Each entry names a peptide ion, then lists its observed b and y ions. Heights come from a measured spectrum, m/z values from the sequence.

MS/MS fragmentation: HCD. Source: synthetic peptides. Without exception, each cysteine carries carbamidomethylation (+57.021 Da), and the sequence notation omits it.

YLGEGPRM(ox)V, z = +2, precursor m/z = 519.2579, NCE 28
118.086 1 y1
259.641 1 y4^2
265.122 1 y2
277.155 32 b2
288.152 1 y5^2
334.176 8 b3
352.673 1 y6^2
381.184 2 y7^2
421.223 1 y3
437.726 6 y8^2
460.718 1 b8^2
463.219 3 b4
518.276 7 y4
520.240 1 b5
575.297 28 y5
704.340 7 y6
761.361 100 y7
773.394 1 b7
874.445 11 y8
920.429 1 b8

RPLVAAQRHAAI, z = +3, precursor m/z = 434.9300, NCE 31
132.102 16 y1
203.139 13 y2
233.660 1 b4^2
254.161 2 b2
269.179 2 b5^2
274.176 1 y3
304.698 1 b6^2
348.201 1 y6^2
367.245 17 b3
383.720 2 y7^2
411.235 2 y4
419.238 2 y8^2
446.777 24 b8^2
466.314 16 b4
515.307 100 b9^2
537.351 19 b5
550.825 41 b10^2
567.336 4 y5
573.841 3 y11^2
586.344 42 b11^2
608.388 4 b6
695.395 6 y6
736.446 1 b7
766.432 6 y7
837.469 5 y8
892.548 2 b8
936.537 1 y9
1049.621 1 y10

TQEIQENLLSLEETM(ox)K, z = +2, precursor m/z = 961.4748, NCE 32
147.113 3 y1
230.114 89 b2
294.148 10 y2
359.156 100 b3
395.196 17 y3
472.240 16 b4
524.238 18 y4
540.286 1 y9^2
600.299 4 b5
653.281 21 y5
729.341 5 b6
766.365 16 y6
843.384 3 b7
853.397 43 y7
956.468 8 b8
966.481 28 y8
1069.552 1 b9
1079.565 9 y9
1193.608 18 y10
1322.651 19 y11
1450.709 20 y12
1563.793 8 y13
1628.801 7 b14
1692.836 7 y14

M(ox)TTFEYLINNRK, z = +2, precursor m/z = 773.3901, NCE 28
147.113 6 y1
249.090 92 b2
303.214 6 y2
350.138 22 b3
417.257 17 y3
460.769 4 y7^2
497.206 10 b4
525.291 4 y8^2
531.300 78 y4
598.825 17 y9^2
626.249 22 b5
644.384 81 y5
649.349 48 y10^2
699.872 14 y11^2
757.468 73 y6
789.312 11 b6
902.396 11 b7
920.531 100 y7
1015.480 4 b8
1049.574 74 y8
1196.642 68 y9
1297.690 45 y10
1398.738 5 y11

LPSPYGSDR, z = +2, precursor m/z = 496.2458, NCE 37
175.119 23 y1
211.144 16 b2
290.146 1 y2
298.176 6 b3
299.135 3 y5^2
347.661 66 y6^2
377.178 3 y3
391.177 8 y7^2
395.229 1 b4
434.199 40 y4
439.704 7 y8^2
597.263 43 y5
694.315 100 y6
781.348 67 y7
878.400 22 y8

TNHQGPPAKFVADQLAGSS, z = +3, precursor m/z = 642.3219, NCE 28
193.082 28 y2
216.098 10 b2
250.103 8 y3
318.148 2 b6^2
321.140 6 y4
353.157 9 b3
434.225 2 y5
466.241 2 b9^2
481.215 12 b4
538.237 14 b5
539.775 7 b10^2
589.309 12 b11^2
624.828 13 b12^2
635.290 3 b6
645.838 1 y13^2
682.341 25 b13^2
722.875 2 y15^2
746.371 100 b14^2
748.347 2 y8
802.913 31 b15^2
838.431 13 b16^2
866.942 11 b17^2
910.458 2 b18^2
931.474 5 b9
1078.543 2 b10
1177.611 3 b11
1248.648 2 b12

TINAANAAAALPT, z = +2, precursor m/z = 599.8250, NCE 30
120.066 3 y1
215.139 6 b2
217.118 100 y2
329.182 2 b3
330.202 3 y3
400.219 3 b4
471.256 1 b5
585.299 1 b6
656.336 3 b7
727.373 3 b8
728.394 1 y8
798.410 4 b9
869.448 4 b10
982.532 1 b11

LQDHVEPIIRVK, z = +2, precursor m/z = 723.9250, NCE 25
147.113 23 y1
242.150 12 b2
246.181 2 y2
357.177 8 b3
402.282 17 y3
494.236 32 b4
515.366 4 y4
545.840 75 y9^2
593.304 57 b5
601.338 24 b10^2
603.354 71 y10^2
628.450 2 y5
650.872 28 b11^2
667.383 16 y11^2
722.347 69 b6
725.503 100 y6
854.546 86 y7
932.484 6 b8
953.614 37 y8
1045.568 11 b9
1090.673 9 y9
1205.700 18 y10

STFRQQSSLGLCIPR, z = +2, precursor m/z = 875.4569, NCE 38
175.119 49 y1
189.087 19 b2
272.172 100 y2
385.256 21 y3
492.257 51 b4
545.286 19 y4
546.775 8 b10^2
620.315 13 b5
658.370 15 y5
707.883 13 y12^2
715.392 62 y6
748.374 14 b6
781.417 9 y13^2
828.476 22 y7
835.406 14 b7
915.508 50 y8
922.438 23 b8
1002.540 87 y9
1035.522 18 b9
1092.543 59 b10
1130.599 66 y10
1205.627 41 b11
1258.657 78 y11
1365.658 33 b12
1478.742 19 b13

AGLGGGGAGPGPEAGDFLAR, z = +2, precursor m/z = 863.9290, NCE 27
129.066 1 b2
175.119 18 y1
242.150 4 b3
246.156 18 y2
299.171 5 b4
356.193 7 b5
359.240 10 y3
413.214 9 b6
470.236 14 b7
506.309 28 y4
541.273 30 b8
565.285 33 y11^2
593.796 29 y12^2
598.294 24 b9
621.336 6 y5
629.315 5 y13^2
657.826 6 y14^2
678.357 32 y6
686.336 11 y15^2
695.347 2 b10
714.847 10 y16^2
743.358 27 y17^2
749.394 25 y7
752.369 10 b11
799.900 14 y18^2
828.410 7 y19^2
878.437 4 y8
975.489 35 y9
978.464 5 b13
1032.511 19 y10
1049.501 5 b14
1106.522 1 b15
1129.564 98 y11
1186.585 100 y12
1221.549 3 b16
1257.622 19 y13
1314.644 15 y14
1371.665 10 y15
1428.687 7 y16
1481.702 2 b18
1485.708 7 y17

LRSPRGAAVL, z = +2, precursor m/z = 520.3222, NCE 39
132.102 18 y1
231.170 6 y2
270.192 9 b2
305.693 6 b5^2
357.224 3 b3
405.241 12 b8^2
454.775 10 b9^2
463.780 100 y9^2
683.420 14 y7
770.452 29 y8

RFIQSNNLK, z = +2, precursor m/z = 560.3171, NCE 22
147.113 100 y1
430.722 25 b7^2
487.264 39 b8^2
746.394 23 b6
860.437 39 b7
973.521 34 b8

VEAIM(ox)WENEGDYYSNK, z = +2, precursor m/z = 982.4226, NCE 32
147.113 7 y1
229.118 68 b2
261.156 10 y2
300.155 100 b3
348.188 29 y3
413.239 16 b4
511.251 21 y4
560.275 3 b5
674.314 21 y5
746.354 2 b6
776.306 3 y12^2
789.341 5 y6
846.363 20 y7
875.397 2 b7
975.405 9 y8
1089.448 23 y9
1218.491 21 y10
1404.570 19 y11
1551.606 16 y12
1664.690 3 y13
1735.727 2 y14

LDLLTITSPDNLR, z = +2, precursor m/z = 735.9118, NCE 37
175.119 17 y1
229.118 47 b2
288.203 4 y2
342.202 47 b3
402.246 43 y3
455.286 2 b4
517.273 2 y4
556.334 3 b5
614.326 32 y5
701.358 40 y6
802.405 100 y7
915.489 62 y8
1016.537 94 y9
1129.621 21 y10
1242.705 2 y11
1357.732 1 y12